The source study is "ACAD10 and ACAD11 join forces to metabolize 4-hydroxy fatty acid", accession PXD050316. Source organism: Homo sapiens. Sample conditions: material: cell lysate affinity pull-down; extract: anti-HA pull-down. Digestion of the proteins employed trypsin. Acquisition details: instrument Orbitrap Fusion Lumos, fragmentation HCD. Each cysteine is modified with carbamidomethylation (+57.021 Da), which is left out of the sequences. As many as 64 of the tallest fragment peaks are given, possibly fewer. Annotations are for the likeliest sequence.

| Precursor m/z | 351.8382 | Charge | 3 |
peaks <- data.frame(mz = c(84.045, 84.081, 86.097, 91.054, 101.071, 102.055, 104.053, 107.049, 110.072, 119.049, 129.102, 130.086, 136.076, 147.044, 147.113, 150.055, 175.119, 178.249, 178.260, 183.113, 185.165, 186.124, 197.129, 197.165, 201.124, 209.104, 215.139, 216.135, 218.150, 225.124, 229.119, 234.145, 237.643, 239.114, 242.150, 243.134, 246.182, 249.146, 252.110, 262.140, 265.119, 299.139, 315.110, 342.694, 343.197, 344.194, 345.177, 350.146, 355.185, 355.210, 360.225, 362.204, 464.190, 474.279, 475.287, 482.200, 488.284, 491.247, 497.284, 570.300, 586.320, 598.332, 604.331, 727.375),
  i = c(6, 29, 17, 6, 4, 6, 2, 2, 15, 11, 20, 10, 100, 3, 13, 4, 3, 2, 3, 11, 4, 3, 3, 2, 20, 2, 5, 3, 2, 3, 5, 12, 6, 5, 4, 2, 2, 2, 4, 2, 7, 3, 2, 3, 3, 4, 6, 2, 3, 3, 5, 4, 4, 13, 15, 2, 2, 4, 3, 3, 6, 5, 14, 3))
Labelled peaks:
147.113 → y1
246.182 → y2
360.225 → y3
497.284 → y4
249.146 → y4 2+
598.332 → y5
727.375 → y6
129.102 → y1-H2O
130.086 → y1-NH3
343.197 → y3-NH3
355.185 → y6-H2O 2+
299.139 → a2
482.200 → int. ETHN
84.045 → E-H2O immonium
84.081 → K-NH3 immonium
102.055 → E immonium
110.072 → H immonium
136.076 → Y immonium
Suggested sequence: YYETHNVK
Confidence: almost certain, 99%
Precursor error: +0.1 ppm
Bonds covered: 6 of 7
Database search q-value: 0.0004
From protein: Nucleolar GTP-binding protein 2 (GNL2, Q13823)
Order not fixed by the main ion series: none